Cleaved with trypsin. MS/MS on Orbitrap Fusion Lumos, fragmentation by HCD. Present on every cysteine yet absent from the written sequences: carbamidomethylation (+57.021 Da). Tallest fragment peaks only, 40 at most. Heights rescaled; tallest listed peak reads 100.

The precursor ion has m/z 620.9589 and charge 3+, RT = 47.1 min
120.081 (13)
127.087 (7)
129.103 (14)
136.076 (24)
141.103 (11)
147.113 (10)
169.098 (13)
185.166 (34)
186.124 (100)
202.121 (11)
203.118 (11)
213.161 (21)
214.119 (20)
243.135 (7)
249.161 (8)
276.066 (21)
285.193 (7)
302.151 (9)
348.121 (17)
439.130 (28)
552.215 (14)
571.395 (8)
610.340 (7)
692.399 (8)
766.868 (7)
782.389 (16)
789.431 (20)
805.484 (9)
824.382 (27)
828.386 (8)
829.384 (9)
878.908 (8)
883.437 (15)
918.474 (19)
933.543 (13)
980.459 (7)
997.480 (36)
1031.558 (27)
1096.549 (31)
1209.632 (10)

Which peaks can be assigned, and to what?
147.113 = y1; 610.340 = y5; 782.389 = y7; 883.437 = y8; 997.480 = y9; 1096.549 = y10; 1209.632 = y11; 766.868 = y13²⁺; 824.382 = y14²⁺; 214.119 = b2; 129.103 = y1-H2O; 980.459 = y9-NH3; 186.124 = a2; 185.166 = int(IV-CO); 213.161 = int(IV); 276.066 = int(DC); 439.130 = int(DCY); 552.215 = int(DCYI); 120.081 = imm. F; 136.076 = imm. Y

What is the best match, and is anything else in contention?
  NVDCYIVNTGDFMGKK (prob. 0.99)